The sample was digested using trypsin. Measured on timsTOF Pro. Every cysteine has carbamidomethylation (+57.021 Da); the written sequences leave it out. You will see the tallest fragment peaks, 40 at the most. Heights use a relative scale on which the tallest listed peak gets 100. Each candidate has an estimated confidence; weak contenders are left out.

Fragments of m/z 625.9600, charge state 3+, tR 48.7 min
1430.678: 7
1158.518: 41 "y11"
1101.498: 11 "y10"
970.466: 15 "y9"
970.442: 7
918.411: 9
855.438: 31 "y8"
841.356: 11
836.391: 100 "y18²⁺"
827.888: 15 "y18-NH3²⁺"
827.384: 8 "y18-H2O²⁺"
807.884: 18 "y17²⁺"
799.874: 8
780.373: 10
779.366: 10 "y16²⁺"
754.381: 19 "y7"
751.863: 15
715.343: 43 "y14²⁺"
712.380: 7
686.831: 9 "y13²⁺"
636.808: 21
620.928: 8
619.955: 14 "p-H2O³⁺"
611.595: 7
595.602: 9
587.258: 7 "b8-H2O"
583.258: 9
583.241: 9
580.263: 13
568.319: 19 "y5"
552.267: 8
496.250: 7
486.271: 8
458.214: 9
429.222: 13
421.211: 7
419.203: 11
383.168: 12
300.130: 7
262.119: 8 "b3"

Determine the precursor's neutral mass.
It comes to 1874.858 Da, via (m/z − 1.00728) × 3.

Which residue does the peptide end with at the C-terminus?
Lysine, symbol K.

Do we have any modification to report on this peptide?
Nope.

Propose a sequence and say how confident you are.
GFGGGAGTLGMDTGEHLGNK, confident, 99%